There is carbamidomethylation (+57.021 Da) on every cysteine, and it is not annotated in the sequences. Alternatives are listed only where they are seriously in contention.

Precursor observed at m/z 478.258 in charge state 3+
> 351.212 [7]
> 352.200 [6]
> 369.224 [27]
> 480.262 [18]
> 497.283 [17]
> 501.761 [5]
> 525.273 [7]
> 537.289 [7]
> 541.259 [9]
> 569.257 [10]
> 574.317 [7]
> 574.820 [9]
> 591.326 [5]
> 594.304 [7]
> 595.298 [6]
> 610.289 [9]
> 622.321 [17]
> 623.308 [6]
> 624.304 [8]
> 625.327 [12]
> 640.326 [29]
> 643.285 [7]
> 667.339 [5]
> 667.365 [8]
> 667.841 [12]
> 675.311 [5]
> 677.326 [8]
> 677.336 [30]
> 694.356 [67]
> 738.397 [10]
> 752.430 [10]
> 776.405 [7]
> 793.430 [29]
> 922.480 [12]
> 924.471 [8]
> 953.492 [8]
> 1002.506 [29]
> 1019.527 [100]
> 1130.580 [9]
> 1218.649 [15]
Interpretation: VDAKPEVQS(-h2o)QPPR (fairly confident, 90%)
Modified residues: dehydration on S9
Monoisotopic mass: 1431.7470 Da
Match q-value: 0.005
Protein match: Ras GTPase-activating protein-binding protein 2 (G3bp2, P97379)
Residues: 278-290
Taxon: Mus musculus
Measured neutral mass: 1431.752 Da
Fragment ions: 351.212 (y3-H2O) | 352.200 (y3-NH3) | 369.224 (y3) | 480.262 (y4-NH3) | 497.283 (y4) | 501.761 (y9-NH3++) | 574.317 (y10++) | 574.820 (y10++ isotope) | 622.321 (b6-H2O) | 623.308 (b6-NH3) | 640.326 (b6) | 667.339 (y12++) | 677.336 (y6-NH3) | 694.356 (y6) | 776.405 (y7-NH3) | 793.430 (y7) | 922.480 (y8) | 1002.506 (y9-NH3) | 1019.527 (y9) | 1130.580 (y10-NH3) | 1218.649 (y11)

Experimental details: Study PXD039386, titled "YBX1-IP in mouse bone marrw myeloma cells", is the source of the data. Sample species: Mus musculus. Sample details: material: bone marrow myeloma cells; treatment: immunoprecipitation with anti-YBX1 antibody; extract: YBX1 immunoprecipitate, in-gel trypsin digest. Enzyme used for proteolysis: trypsin. Spectra were recorded on Q Exactive HF using CID fragmentation.